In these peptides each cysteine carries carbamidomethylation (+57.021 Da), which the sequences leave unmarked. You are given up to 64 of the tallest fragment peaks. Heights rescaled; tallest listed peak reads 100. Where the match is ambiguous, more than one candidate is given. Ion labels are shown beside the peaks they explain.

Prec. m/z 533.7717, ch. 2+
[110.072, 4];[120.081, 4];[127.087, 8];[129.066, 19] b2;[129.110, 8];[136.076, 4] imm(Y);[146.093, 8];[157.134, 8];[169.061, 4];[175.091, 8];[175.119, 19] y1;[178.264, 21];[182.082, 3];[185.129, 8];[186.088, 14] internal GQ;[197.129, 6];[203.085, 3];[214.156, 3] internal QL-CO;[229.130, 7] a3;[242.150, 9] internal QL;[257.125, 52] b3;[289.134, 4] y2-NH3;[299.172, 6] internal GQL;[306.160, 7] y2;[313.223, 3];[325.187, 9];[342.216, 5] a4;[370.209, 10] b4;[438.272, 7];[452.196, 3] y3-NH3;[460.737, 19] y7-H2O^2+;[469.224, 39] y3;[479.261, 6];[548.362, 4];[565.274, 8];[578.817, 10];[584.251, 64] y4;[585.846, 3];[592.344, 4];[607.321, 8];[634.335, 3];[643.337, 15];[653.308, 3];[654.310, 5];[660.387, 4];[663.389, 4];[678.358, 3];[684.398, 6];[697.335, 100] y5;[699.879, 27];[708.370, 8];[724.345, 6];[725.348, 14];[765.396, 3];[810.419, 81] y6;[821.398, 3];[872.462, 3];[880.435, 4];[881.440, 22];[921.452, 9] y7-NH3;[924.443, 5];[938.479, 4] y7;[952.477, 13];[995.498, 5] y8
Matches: {"AGQLLDYMR": 0.99}
Modifications: none
Mass error: +1.1 ppm
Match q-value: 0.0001
From protein: Lipoprotein-releasing system ATP-binding protein LolD (lolD, Q2K9R2)
Residues: 127-135
Precursor neutral mass: 1065.529 Da
Order not fixed by the main ion series: none
Probably mixed in: GHIADAISETGFEVR/3 at m/z 534.60, with b6 565.274, y5 607.321, b7 678.358, y6 708.370, b8 765.396, y8 924.443

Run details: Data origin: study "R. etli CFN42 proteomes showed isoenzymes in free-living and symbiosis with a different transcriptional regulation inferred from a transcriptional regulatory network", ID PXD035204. Taxonomy: Rhizobium etli CFN 42. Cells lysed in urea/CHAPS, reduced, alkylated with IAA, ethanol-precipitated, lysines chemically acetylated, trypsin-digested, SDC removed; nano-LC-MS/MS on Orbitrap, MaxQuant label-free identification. Sample conditions: strain: CFN42; material: free-living cells; setting: free-living culture; time: 6 h growth; medium: minimal medium with ammonium chloride and succinate. Enzyme used for proteolysis: trypsin. Instrument and fragmentation method: LTQ, HCD.